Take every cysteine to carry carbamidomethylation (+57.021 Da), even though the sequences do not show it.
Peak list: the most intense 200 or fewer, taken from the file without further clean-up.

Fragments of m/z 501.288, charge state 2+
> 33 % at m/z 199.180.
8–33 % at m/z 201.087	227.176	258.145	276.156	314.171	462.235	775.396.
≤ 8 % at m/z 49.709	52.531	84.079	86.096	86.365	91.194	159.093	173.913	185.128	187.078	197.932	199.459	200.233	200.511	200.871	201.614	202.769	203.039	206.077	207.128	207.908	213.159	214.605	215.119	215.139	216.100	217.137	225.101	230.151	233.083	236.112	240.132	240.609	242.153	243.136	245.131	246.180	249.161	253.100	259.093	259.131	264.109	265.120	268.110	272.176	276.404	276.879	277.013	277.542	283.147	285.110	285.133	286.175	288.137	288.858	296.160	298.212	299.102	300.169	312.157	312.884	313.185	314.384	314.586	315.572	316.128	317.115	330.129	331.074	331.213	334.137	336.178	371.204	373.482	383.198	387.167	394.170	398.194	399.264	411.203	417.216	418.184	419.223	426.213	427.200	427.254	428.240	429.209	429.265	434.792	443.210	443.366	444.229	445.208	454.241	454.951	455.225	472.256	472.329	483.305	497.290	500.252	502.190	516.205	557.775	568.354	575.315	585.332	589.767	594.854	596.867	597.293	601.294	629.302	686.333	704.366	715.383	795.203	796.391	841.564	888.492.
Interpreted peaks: y2+ at 276.156 | y3+ at 462.235 | y4+ at 575.315 | y5+ at 704.366 | y6+ at 775.396 | y7+ at 888.492 | b2+ at 227.176 | b3+ at 298.212 | b4+ at 427.254 | y2-H2O+ at 258.145 | y2-NH3+ at 259.131 | y3-H2O+ at 444.229 | y3-NH3+ at 445.208 | a2+ at 199.180 | internal-IA at 185.128 | internal-AQ[Deamidated] at 201.087 | internal-LW-CO at 272.176 | internal-LW at 300.169 | internal-IAQ[Deamidated] at 314.171 | internal-WE at 316.128 | internal-Q[Deamidated]LW at 429.209 | internal-AQ[Deamidated]LW at 500.252 | immonium K-NH3 at 84.079 | immonium L/I at 86.096 | immonium W at 159.093
Candidate sequences:
1. IIAQ[Deamidated]LWEK [98%]
Molecular formula: C48H76N10O13
Explained intensity: 78%
Organism: Anser cygnoides

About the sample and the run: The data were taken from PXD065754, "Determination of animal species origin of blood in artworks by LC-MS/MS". Experimental condition: extract: tryptic peptide digest. Cleavage enzyme: trypsin. Mass spectrometer: timsTOF HT.